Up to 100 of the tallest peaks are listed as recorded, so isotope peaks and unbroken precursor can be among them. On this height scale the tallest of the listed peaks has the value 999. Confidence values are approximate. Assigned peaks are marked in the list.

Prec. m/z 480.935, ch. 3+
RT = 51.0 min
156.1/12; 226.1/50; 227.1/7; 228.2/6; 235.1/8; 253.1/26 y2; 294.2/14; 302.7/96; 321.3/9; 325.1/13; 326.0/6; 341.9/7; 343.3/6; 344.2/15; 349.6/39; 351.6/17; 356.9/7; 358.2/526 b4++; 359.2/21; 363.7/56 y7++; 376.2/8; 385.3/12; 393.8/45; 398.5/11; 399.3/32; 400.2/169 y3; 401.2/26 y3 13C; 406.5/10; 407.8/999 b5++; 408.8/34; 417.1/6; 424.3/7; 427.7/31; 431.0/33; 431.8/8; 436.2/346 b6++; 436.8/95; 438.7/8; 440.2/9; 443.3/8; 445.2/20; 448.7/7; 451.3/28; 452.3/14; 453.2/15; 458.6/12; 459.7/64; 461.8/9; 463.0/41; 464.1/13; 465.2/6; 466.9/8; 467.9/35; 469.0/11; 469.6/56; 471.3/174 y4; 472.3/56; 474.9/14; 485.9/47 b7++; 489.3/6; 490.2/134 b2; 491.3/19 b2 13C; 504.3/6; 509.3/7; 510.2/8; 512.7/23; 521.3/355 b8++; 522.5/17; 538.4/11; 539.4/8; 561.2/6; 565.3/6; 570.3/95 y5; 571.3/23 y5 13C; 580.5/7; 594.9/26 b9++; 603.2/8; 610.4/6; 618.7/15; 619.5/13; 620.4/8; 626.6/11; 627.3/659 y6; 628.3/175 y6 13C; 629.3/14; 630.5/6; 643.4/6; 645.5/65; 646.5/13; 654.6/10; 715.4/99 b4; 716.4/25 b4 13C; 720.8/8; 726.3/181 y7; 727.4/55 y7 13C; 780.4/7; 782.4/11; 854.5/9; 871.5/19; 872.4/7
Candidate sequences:
1) (tmtpro)-ANPQVGVAFPH	near certain
Elemental formula: C60[13C]7H102N16[15N]2O17
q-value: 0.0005
From protein: X-ray repair cross-complementing protein 5 (XRCC5, P13010)
Position in protein: 401-411
Protein's organism: Homo sapiens
Order not fixed by the main ion series: A1-N2, P3-Q4, P10-H11

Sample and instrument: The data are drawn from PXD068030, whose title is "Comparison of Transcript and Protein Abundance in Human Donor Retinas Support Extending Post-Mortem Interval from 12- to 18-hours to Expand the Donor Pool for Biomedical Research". Sample: Homo sapiens. The sample: material: retina (macular punch inferior to fovea); mixed in multiplex: post-mortem interval 12 h and 18 h, 7 donors; fraction: high pH fraction 22% acetonitrile. Digestion protease: trypsin. Setup: Orbitrap Eclipse, CID. Fragment masses are of low resolution, good to about 0.5 m/z.